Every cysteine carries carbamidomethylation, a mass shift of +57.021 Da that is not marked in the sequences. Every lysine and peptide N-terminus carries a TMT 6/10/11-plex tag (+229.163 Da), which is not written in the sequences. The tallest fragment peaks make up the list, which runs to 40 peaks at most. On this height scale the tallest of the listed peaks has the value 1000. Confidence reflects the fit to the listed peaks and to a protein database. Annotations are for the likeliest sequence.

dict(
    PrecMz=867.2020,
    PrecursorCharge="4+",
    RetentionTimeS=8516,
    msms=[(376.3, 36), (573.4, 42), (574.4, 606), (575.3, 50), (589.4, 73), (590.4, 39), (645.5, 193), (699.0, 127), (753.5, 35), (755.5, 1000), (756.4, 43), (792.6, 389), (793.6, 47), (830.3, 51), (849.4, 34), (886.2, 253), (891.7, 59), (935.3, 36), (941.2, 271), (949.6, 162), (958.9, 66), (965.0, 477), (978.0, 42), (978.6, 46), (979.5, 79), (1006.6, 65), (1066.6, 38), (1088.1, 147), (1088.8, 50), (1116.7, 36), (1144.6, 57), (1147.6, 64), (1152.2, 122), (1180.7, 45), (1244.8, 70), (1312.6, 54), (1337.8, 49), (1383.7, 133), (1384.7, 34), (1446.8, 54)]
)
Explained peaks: 755.5 b12²⁺, 574.4 y3, 792.6 y5, 645.5 y4, 949.6 b15²⁺, 1088.1 b18²⁺, 699.0 b11²⁺, 1152.2 b20²⁺, 1244.8 b22²⁺, 1006.6 b17²⁺, 891.7 y6, 1446.8 b26²⁺, 575.3 y3 M+1, 1337.8 b24²⁺, 793.6 y5 M+1, 978.6 y7, 1180.7 b21²⁺, 978.0 b16²⁺, 1116.7 b19²⁺, 376.3 y1, 753.5 b5
Leading candidate: SPTTHPPANTYLPQYGGYGAGQSVFAPTK (confidence 0.99)
PTMs: only the fixed ones
Calculated monoisotopic mass: 3464.7770 Da
Error: +0.5 ppm
Bond coverage: 16 of 28
Protein match: Transcription factor Gibbin (AHDC1, Q5TGY3)
Neutral mass: 3464.779 Da

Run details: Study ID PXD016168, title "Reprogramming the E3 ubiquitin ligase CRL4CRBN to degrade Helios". The sample originates from Homo sapiens. Experimental condition: run type: fraction series; strain: Jurkat; material: cells; health: T-cell acute lymphoblastic leukemia cell line; time: 4 hours; tmt channels: vehicle (DMSO) x3, ALV1 1 µM, ALV2 1 µM; fraction: 20. The proteins underwent trypsin digestion. Acquired on Orbitrap Fusion Lumos with CID. Low-resolution MS/MS; allow 0.5 m/z on fragment masses.